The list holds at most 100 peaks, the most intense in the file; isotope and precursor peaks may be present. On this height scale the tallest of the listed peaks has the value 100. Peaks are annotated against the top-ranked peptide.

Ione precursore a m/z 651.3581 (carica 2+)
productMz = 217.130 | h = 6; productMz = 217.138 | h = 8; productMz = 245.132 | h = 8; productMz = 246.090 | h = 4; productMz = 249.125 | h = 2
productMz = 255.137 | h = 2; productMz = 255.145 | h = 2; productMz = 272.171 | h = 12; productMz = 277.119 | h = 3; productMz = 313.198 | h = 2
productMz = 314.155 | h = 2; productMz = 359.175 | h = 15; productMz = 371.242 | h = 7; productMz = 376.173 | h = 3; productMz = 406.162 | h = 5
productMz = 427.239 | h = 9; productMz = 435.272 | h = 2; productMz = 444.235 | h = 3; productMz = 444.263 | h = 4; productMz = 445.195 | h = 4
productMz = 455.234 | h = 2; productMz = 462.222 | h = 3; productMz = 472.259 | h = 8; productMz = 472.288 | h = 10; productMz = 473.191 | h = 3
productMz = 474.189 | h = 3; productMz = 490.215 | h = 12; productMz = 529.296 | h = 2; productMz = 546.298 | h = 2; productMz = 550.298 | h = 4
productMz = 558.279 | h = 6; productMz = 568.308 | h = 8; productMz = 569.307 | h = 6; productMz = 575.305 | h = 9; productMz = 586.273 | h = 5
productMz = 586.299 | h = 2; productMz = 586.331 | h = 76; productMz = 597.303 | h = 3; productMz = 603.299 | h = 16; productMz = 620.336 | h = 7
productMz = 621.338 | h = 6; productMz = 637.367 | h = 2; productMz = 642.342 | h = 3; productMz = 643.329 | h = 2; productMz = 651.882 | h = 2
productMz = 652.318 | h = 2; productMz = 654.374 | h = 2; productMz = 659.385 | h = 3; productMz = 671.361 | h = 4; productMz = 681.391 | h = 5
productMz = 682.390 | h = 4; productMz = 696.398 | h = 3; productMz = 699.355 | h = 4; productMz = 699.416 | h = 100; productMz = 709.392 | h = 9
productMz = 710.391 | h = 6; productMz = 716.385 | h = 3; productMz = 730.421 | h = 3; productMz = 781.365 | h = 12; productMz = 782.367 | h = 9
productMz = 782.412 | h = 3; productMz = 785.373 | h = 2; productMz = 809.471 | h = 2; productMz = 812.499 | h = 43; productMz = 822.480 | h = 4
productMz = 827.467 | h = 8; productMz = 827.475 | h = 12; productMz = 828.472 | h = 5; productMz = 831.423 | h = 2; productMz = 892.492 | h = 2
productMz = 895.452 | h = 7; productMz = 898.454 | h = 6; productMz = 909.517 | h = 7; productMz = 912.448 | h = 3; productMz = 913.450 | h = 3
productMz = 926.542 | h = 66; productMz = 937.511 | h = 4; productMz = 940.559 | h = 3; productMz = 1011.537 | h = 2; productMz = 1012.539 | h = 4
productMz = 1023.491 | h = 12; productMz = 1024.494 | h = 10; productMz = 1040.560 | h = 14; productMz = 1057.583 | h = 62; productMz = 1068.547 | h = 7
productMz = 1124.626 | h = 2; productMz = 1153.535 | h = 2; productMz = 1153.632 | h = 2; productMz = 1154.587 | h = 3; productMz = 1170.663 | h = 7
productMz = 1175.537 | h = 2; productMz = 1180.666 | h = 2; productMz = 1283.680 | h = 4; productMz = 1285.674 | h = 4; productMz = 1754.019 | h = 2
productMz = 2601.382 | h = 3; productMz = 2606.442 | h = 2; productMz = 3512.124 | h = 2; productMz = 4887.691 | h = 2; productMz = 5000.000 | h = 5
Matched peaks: 699.416 = y6; 586.331 = y5; 926.542 = y8; 1057.583 = y9; 812.499 = y7; 603.299 = b5; 359.175 = int. LMN; 1040.560 = y9-NH3; 272.171 = y2; 490.215 = b4; 472.288 = y4; 575.305 = a5; 472.259 = int. LMNL; 245.132 = b2; 217.138 = a2; 1170.663 = y10; 909.517 = y8-NH3; 371.242 = y3; 586.273 = b5-NH3; 246.090 = int. MN; 699.355 = b6-NH3; 1012.539 = b9-H2O; 716.385 = b6; 462.222 = a4; 376.173 = b3; 473.191 = b4-NH3; 1153.632 = y10-NH3; 529.296 = y9^2; 255.145 = y2-NH3
Peptide: MLMNLINTVPR
Probability correct: 99%
Modified residues: none | Chemical formula: C56H100N16O15S2 | Precursor error: +1.6 ppm | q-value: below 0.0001 | Measured neutral mass: 1300.702 Da | Residues the ladder does not order: P10-R11

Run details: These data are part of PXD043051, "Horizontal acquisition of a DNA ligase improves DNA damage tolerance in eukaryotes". Taxonomy: Adineta vaga. Experimental condition: material: whole animal soluble protein extract. The protease used was trypsin. Instrument used: timsTOF Pro.